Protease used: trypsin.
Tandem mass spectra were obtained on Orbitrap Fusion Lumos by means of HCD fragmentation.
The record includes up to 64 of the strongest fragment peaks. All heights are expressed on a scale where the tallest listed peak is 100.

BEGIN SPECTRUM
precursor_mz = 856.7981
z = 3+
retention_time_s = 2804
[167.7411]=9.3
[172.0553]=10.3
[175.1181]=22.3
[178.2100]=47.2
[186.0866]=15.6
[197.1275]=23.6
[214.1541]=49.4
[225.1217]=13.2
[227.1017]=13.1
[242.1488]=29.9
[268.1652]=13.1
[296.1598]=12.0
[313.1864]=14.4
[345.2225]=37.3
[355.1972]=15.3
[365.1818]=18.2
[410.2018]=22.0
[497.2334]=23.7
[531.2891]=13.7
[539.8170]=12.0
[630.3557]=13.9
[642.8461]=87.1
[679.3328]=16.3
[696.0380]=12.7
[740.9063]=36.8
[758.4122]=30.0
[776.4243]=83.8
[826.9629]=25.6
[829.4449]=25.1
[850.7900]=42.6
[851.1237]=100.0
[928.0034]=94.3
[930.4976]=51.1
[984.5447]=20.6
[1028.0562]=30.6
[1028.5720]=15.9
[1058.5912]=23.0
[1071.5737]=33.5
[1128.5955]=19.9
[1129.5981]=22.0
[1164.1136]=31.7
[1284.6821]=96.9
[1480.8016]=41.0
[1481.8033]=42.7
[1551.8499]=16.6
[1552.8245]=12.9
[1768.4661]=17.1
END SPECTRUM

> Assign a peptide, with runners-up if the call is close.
{"QLANSSIGFVAPVPEKTAGAVADAVR": "secure"}

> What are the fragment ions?
175.1181 -> y1 | 345.2225 -> y3 | 531.2891 -> y5 | 630.3557 -> y6 | 758.4122 -> y8 | 829.4449 -> y9 | 930.4976 -> y10 | 1058.5912 -> y11 | 642.8461 -> y13 2+ | 1480.8016 -> y15 | 740.9063 -> y15 2+ | 1551.8499 -> y16 | 776.4243 -> y16 2+ | 928.0034 -> y19 2+ | 984.5447 -> y20 2+ | 1028.0562 -> y21 2+ | 1071.5737 -> y22 2+ | 1128.5955 -> y23 2+ | 1164.1136 -> y24 2+ | 242.1488 -> b2 | 313.1864 -> b3 | 1284.6821 -> b13 | 225.1217 -> b2-NH3 | 296.1598 -> b3-NH3 | 410.2018 -> b4-NH3 | 497.2334 -> b5-NH3 | 214.1541 -> a2 | 850.7900 -> parent-H2O 3+ | 851.1237 -> parent-NH3 3+ | 186.0866 -> AN internal | 197.1275 -> PV internal | 227.1017 -> PE internal | 268.1652 -> VAP internal | 355.1972 -> PEK internal | 1481.8033 -> y15 M+1

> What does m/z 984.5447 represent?
The peak at m/z 984.5447 is the ion y20 2+, which here means the last 20 residues (IGFVAPVPEKTAGAVADAVR), charge 2+.

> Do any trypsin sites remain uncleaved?
1 skipped, after K16.

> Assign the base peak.
Peak m/z 851.1237 -> parent-NH3 3+: the whole peptide after loss of ammonia.